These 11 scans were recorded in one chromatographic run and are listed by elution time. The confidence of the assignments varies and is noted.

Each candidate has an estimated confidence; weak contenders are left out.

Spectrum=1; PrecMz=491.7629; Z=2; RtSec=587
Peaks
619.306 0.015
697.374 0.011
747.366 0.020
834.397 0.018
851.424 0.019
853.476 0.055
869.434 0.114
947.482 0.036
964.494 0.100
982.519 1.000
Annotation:
precursor 982.519
y7 853.476
b6-17 747.366
b7 851.424
b7-17 834.397
b5-17 619.306
y6 697.374
Best hit: ERGRHQSL
How sure: fairly confident
Elemental formula: C39H67N17O13 | Monoisotopic mass: 981.5104 Da | Precursor mass error: +0.8 ppm | Protein match: Urokinase plasminogen activator surface receptor (PLAUR, Q03405)

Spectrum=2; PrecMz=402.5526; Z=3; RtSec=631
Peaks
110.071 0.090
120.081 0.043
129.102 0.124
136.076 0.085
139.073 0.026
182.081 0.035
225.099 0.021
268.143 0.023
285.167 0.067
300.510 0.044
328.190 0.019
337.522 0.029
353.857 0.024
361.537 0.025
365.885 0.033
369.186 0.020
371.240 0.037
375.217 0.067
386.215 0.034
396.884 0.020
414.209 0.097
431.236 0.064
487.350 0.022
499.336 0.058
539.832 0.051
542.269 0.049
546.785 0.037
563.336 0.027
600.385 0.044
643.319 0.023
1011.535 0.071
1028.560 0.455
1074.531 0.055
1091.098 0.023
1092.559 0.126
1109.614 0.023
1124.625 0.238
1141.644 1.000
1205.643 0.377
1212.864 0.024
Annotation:
precursor 1205.643
b3 414.209
b2 285.167
y4-64 499.336
b8 1074.531
b4 542.269
y5-64 600.385
y3-64 371.240
b6^2 386.215
y4 563.336
b5 643.319
b2-17 268.143
precursor-17^3 396.884
Best hit: RQEQTKRM[Oxidation]L
How sure: fairly confident
Elemental formula: C48H88N18O16S | Monoisotopic mass: 1204.6346 Da | Precursor mass error: +1.1 ppm | Protein match: UBX domain-containing protein 1 (UBXN1, Q04323)

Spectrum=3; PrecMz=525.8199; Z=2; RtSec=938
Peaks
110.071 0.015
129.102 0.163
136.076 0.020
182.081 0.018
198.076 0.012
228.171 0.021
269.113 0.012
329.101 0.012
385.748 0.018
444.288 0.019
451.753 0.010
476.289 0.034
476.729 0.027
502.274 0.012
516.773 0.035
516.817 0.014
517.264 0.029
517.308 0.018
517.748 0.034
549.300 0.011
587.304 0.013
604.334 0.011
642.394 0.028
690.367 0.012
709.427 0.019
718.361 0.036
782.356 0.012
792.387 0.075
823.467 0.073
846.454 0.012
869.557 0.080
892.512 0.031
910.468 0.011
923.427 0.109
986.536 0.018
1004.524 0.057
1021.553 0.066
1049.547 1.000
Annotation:
b8 869.557
y7 823.467
y8^2 476.289
b2 228.171
immonium Y 136.076
y6 709.427
precursor-17^2 517.308
y1 182.081
precursor-18^2 516.817
Best hit: VKNKIASKY
How sure: fairly confident
Elemental formula: C48H83N13O13 | Monoisotopic mass: 1049.6233 Da | Precursor mass error: +1.8 ppm | Protein match: Calponin-3 (CNN3, Q15417)

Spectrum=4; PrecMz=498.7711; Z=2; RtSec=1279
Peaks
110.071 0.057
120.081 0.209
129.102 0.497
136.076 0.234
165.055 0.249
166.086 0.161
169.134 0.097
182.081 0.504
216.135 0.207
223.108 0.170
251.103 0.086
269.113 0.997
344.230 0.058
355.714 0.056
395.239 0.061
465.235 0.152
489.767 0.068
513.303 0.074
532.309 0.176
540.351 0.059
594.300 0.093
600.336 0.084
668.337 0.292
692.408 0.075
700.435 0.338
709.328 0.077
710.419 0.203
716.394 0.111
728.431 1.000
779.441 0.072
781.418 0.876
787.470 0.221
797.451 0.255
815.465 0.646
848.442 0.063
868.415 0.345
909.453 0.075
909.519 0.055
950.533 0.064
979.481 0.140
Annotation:
b7 728.431
y2 269.113
b8 815.465
y1 182.081
a7 700.435
b8-18 797.451
immonium Y 136.076
a8 787.470
b2 216.135
b7-18 710.419
b5 532.309
y4 465.235
y2-18 251.103
precursor-18^2 489.767
b3 344.230
b7-18^2 355.714
Best hit: SKKSTPVSY
How sure: confident
Elemental formula: C44H73N11O15 | Monoisotopic mass: 995.5288 Da | Precursor mass error: -1.1 ppm | Protein match: Insulinoma-associated protein 1 (INSM1, Q01101)

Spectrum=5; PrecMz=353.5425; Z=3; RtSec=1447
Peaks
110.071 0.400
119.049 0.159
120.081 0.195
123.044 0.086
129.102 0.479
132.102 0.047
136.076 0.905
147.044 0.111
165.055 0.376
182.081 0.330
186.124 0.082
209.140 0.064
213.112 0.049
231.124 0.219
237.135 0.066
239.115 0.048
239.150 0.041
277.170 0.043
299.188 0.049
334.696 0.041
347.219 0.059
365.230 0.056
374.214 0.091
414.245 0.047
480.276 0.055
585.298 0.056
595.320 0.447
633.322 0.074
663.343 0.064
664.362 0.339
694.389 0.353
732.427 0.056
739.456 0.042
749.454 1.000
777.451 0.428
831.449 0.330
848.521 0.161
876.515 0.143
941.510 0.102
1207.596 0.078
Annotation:
immonium Y 136.076
y5 595.320
immonium H 110.071
y6 694.389
y1 182.081
y7 831.449
b7-17^2 374.214
b3-18 347.219
b3 365.230
y8^2 480.276
GSRL internal 414.245
Best hit: VKHVGSRLY
How sure: confident
Elemental formula: C48H79N15O12 | Monoisotopic mass: 1057.6033 Da | Precursor mass error: +2.3 ppm | Protein match: Filamin-A (FLNA, P21333)

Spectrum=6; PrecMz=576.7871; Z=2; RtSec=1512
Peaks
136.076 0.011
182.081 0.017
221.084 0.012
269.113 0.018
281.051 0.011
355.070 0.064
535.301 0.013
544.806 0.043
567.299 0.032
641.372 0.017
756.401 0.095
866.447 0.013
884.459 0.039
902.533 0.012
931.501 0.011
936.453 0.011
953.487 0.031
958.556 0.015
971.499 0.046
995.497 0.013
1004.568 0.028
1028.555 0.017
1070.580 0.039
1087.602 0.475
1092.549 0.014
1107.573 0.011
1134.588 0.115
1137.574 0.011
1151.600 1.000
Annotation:
b7 756.401
b9 971.499
b8 884.459
b9-18 953.487
y2 269.113
y1 182.081
b6 641.372
b8-18 866.447
immonium Y 136.076
Best hit: GKREGIDQSY
How sure: fairly confident
Elemental formula: C48H77N15O18 | Monoisotopic mass: 1151.5571 Da | Precursor mass error: +2.2 ppm | Protein match: F-box only protein 21 (FBXO21, O94952)

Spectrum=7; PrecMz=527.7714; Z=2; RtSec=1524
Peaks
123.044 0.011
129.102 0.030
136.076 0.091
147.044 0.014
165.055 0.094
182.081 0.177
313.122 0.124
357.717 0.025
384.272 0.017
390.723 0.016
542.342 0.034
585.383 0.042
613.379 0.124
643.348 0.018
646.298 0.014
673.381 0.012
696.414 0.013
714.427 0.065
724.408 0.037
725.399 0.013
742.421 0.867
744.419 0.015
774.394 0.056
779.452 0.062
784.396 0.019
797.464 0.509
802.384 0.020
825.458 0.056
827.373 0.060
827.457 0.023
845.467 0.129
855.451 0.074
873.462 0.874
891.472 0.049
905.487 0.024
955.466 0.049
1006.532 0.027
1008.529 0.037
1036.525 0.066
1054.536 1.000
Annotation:
precursor 1054.536
b8 873.462
b7 742.421
y1 182.081
a8 845.467
b6 613.379
y2 313.122
immonium Y 136.076
b8-18 855.451
a7 714.427
y7 827.373
y8 955.466
a6 585.383
b7-18 724.408
b5 542.342
b3 384.272
b7-17 725.399
Best hit: VKRSAAEMY
How sure: confident
Elemental formula: C45H75N13O14S | Monoisotopic mass: 1053.5277 Da | Precursor mass error: +0.5 ppm

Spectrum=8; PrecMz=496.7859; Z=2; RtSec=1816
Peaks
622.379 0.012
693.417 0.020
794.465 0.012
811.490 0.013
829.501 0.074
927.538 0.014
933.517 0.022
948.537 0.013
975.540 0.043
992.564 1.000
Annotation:
precursor 992.564
b7-17 693.417
b8 811.490
b8-17 794.465
b6-17 622.379
Best hit: RARVGVATY
How sure: tentative

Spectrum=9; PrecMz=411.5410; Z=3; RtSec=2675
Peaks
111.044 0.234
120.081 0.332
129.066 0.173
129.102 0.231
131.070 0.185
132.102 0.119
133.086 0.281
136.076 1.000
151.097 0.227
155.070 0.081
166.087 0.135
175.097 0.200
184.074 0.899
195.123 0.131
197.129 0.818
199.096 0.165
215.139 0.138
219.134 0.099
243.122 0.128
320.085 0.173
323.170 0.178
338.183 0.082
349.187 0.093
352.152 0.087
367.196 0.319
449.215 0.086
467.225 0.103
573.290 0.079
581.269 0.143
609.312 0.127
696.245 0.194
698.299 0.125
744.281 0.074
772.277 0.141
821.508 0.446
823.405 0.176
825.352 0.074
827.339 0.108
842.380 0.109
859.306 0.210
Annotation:
immonium Y 136.076
immonium F 120.081
y4 581.269
y6 842.380
y3 467.225
y3-18 449.215
y2 338.183
y6-17 825.352
Best hit: VKYFNNERY
How sure: confident
Elemental formula: C57H81N15O16 | Monoisotopic mass: 1231.5986 Da | Precursor mass error: +2.1 ppm | Protein match: Iron-sulfur clusters transporter ABCB7, mitochondrial (ABCB7, O75027)

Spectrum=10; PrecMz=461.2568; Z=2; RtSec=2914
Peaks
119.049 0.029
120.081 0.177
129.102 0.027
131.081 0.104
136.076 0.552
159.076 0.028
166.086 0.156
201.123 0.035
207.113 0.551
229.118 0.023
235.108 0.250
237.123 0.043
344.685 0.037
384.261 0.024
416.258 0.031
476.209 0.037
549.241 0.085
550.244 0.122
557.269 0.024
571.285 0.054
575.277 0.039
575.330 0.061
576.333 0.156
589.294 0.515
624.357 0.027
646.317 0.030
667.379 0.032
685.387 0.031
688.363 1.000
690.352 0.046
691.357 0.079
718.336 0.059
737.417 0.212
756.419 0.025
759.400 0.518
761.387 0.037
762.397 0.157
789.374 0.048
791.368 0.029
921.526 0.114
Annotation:
immonium F 120.081
y1 166.086
y2 237.123
b7-18 667.379
b7 685.387
b8 756.419
b4 384.261
Best hit: GKVVEATAF
How sure: fairly confident
Elemental formula: C42H68N10O13 | Monoisotopic mass: 920.4967 Da | Precursor mass error: +2.5 ppm | Protein match: Macrophage colony-stimulating factor 1 receptor (CSF1R, P07333)

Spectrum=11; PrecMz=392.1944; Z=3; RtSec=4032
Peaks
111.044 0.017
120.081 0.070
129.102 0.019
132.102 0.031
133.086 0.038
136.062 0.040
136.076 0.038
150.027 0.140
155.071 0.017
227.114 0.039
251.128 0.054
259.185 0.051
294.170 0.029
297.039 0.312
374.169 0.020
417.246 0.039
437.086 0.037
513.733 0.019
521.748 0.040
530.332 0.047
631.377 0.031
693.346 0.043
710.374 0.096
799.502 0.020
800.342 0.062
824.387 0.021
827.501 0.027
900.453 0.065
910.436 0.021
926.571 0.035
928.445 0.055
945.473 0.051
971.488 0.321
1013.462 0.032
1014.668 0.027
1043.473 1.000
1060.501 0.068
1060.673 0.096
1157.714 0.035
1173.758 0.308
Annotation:
b8 1043.473
b5 710.374
immonium F 120.081
a7 900.453
b7 928.445
b5-17 693.346
b2-17 227.114
immonium Y 136.076
y1 132.102
b6-17 824.387
b7-18 910.436
b8-17^2 513.733
Best hit: SRYFRMSDI
How sure: fairly confident
Elemental formula: C51H79N15O15S | Monoisotopic mass: 1173.5601 Da | Precursor mass error: +1.1 ppm | Protein match: Trichoplein keratin filament-binding protein (TCHP, Q9BT92)

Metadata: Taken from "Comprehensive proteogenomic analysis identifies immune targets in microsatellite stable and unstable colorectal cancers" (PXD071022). Sample organism: Homo sapiens. Experimental condition: material: primary tumor tissue (colon); clinical group: colorectal adenocarcinoma; extract: HLA class I peptides (W6/32 immunoprecipitation). Protease treatment was omitted before the peptides were measured. Data acquired on Orbitrap Ascend.